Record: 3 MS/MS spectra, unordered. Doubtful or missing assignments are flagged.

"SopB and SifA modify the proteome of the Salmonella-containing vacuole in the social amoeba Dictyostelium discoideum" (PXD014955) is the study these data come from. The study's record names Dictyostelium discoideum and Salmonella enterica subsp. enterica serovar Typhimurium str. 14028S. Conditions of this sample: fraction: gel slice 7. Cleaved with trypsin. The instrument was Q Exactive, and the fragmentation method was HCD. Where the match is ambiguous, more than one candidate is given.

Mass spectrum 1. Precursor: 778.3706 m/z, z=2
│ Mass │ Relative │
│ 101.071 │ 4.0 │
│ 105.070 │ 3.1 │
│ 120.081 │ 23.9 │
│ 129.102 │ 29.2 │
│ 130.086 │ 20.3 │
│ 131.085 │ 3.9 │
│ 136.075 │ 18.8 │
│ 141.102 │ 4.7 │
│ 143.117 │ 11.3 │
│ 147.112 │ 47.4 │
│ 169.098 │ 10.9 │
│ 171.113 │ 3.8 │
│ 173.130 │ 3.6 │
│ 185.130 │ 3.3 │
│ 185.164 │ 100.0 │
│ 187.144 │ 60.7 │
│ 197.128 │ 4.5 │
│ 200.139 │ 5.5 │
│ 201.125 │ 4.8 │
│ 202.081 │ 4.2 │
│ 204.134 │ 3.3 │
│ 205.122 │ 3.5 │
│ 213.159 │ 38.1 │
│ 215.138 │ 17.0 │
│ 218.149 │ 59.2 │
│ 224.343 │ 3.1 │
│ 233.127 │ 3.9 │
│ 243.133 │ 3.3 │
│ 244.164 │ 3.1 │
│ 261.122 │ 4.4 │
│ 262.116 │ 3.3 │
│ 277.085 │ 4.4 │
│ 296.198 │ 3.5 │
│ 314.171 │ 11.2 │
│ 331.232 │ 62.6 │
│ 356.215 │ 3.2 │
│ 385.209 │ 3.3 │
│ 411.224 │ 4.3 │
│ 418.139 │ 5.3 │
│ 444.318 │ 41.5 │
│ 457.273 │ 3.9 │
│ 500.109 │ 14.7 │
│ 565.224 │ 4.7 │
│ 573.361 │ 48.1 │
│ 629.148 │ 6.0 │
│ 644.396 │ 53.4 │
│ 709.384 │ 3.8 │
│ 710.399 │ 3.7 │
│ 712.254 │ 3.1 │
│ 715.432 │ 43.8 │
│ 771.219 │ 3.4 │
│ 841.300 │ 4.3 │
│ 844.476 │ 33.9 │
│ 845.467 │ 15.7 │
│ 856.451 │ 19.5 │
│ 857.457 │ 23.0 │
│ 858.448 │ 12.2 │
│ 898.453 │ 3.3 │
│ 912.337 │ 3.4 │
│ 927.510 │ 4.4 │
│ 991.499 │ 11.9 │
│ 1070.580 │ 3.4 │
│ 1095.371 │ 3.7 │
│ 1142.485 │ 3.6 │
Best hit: IVSNC(+47.98)M(+15.99)EAAEILAK
How sure: 90%
From protein: Pyruvate dehydrogenase E1 component subunit beta, mitochondrial (pdhB, Q86HX0)
Interpreted peaks: y1-18 = 129.102; y1-17 = 130.086; y1 = 147.112; a2 = 185.164; y2-18 = 200.139; y2-17 = 201.125; internal-SN = 202.081; b2 = 213.159; internal-EI-28 = 215.138; y2 = 218.149; internal-EI = 243.133; internal-M(+15.99)E = 277.085; internal-AEI = 314.171; y3 = 331.232; internal-EIL = 356.215; internal-AAEI = 385.209; y4 = 444.318; internal-SNC(+47.98)M(+15.99) = 500.109; b5 = 565.224; y5 = 573.361; y6 = 644.396; b6 = 712.254; y7 = 715.432; b7 = 841.300; y8 = 844.476; b8 = 912.337; y9-64 = 927.510; y9 = 991.499; y10 = 1142.485

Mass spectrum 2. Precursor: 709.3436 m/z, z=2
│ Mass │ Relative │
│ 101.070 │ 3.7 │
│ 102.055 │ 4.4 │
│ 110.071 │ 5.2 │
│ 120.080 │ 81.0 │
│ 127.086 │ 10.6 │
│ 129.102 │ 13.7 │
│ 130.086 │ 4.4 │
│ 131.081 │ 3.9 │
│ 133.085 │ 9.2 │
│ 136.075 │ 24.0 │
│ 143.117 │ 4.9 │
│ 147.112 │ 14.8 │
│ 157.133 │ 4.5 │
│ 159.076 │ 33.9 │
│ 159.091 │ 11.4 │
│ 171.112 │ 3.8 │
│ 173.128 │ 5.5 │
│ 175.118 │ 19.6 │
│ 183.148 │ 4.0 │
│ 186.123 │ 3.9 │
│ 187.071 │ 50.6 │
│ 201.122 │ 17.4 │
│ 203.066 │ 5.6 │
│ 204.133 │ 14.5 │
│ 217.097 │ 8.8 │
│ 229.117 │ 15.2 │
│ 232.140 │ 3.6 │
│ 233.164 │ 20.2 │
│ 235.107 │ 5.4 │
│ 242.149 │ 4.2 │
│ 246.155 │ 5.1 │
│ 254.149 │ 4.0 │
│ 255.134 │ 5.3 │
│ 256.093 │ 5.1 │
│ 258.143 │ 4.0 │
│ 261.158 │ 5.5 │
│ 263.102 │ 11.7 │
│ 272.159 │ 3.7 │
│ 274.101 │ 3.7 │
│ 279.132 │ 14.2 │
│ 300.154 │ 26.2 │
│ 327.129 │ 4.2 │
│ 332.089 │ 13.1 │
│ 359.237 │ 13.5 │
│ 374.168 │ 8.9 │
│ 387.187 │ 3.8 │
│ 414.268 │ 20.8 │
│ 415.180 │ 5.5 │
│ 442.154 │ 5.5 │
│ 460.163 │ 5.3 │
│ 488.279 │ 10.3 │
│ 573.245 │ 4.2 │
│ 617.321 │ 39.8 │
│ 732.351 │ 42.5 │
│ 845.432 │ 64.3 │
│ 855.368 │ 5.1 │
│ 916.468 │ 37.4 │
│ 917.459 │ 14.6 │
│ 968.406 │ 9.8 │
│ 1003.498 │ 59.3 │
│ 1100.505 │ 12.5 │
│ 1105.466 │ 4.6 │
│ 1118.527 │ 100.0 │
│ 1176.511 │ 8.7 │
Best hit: DAIN(+0.98)SALDEELAR
How sure: 99%
From protein: Pyruvate dehydrogenase E1 component subunit beta, mitochondrial (pdhB, Q86HX0)
Interpreted peaks: Imm-E = 102.055; a2 = 159.076; y1 = 175.118; b2 = 187.071; internal-IN(+0.98)-28 = 201.122; internal-N(+0.98)S = 203.066; internal-IN(+0.98) = 229.117; y2 = 246.155; internal-N(+0.98)SA-18 = 256.093; a3 = 272.159; internal-N(+0.98)SA = 274.101; b3 = 300.154; y3 = 359.237; a4 = 387.187; b4 = 415.180; y4 = 488.279; b6 = 573.245; y5 = 617.321; y6 = 732.351; y7 = 845.432; y8 = 916.468; y9 = 1003.498; y10 = 1118.527

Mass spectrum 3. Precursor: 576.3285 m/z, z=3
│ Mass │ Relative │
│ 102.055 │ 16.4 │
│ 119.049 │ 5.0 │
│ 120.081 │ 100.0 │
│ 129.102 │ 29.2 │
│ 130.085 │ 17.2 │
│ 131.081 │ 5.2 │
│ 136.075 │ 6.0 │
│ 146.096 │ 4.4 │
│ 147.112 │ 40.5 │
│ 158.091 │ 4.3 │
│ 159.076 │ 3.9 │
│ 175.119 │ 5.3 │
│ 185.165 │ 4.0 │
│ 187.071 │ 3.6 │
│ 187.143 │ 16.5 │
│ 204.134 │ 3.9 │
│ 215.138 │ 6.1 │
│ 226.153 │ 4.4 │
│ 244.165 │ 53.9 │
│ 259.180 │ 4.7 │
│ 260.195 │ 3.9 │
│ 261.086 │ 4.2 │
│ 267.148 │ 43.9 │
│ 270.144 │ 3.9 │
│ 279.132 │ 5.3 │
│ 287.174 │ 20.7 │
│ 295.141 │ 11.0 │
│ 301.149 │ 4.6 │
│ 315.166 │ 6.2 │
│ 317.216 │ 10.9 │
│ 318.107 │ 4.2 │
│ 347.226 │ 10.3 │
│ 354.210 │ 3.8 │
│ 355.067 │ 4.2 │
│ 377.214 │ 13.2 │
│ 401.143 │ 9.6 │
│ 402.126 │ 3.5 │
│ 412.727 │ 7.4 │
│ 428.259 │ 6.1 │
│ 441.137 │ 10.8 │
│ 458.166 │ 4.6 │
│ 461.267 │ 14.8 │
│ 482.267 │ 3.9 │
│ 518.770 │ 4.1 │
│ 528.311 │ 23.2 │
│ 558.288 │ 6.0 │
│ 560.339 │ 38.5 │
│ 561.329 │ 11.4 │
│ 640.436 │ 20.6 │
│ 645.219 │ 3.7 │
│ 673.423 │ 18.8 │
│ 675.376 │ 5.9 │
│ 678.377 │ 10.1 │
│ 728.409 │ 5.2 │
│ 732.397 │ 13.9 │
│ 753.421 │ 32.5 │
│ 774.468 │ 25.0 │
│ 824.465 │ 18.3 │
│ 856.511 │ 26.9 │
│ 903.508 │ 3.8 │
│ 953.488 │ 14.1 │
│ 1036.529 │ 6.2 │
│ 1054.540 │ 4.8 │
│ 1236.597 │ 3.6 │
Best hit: (+57.02)-TIRPIDAETIVNSLK
How sure: 75%
Interpreted peaks: Imm-E = 102.055; y1-18 = 129.102; y1-17 = 130.085; a1 = 131.081; y1 = 147.112; b1 = 159.076; internal-DA = 187.071; internal-TI-28 = 187.143; internal-TI = 215.138; a2 = 244.165; y2 = 260.195; internal-VNS = 301.149; internal-NSL = 315.166; y3 = 347.226; b6^2 = 377.214; b7^2 = 412.727; b3 = 428.259; y4 = 461.267; internal-RPID = 482.267; b9-18^2 = 518.770; y5 = 560.339; y6 = 673.423; y13^2 = 728.409; b6 = 753.421; y7 = 774.468; b7 = 824.465; y8 = 903.508; b8 = 953.488; b9-18 = 1036.529; b9 = 1054.540